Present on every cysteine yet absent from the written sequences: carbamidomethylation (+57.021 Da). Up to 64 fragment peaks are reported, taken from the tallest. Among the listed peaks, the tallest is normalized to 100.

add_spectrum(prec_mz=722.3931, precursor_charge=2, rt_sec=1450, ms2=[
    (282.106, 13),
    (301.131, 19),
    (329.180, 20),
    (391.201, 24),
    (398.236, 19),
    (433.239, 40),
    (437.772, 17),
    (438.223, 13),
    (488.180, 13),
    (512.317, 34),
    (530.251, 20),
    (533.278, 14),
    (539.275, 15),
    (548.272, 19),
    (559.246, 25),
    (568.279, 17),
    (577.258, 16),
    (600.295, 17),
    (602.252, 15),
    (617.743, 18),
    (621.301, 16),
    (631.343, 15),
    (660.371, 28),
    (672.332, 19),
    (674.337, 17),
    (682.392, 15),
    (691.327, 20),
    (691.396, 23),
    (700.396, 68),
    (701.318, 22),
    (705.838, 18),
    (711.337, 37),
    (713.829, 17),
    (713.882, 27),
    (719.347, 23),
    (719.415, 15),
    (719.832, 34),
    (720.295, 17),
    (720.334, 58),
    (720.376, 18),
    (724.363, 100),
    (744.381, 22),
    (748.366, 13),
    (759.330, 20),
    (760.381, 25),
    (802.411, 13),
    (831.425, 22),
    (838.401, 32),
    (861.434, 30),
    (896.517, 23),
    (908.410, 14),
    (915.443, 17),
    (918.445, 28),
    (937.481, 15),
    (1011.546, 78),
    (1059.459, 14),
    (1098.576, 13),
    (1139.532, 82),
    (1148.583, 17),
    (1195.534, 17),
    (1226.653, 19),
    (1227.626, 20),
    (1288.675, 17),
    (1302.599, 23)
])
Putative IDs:
#1 RLLETSPVDSQAK (99%)
PTMs: none
Formula: C61H106N18O22
Precursor mass error: -0.9 ppm
Bond coverage: 6 of 12
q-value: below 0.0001
Fragment ions:
| m/z | ion |
|---|---|
| 1011.546 | b9 |
| 700.396 | b6 |
| 433.239 | y4 |
| 512.317 | b4 |
| 713.882 | precursor-NH3++ |
| 896.517 | b8 |
| 744.381 | y7 |
| 831.425 | y8 |
| 329.180 | y3-NH3 |
| 530.251 | y5-H2O |
| 548.272 | y5 |
| 915.443 | y9-NH3 |
| 682.392 | b6-H2O |
| 1098.576 | b10 |

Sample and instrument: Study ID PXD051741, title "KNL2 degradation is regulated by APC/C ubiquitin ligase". The material is from Arabidopsis thaliana. Sample conditions: extract: IgG bead affinity purification, in-gel tryptic digest. Cleaved with trypsin. Spectra from maXis.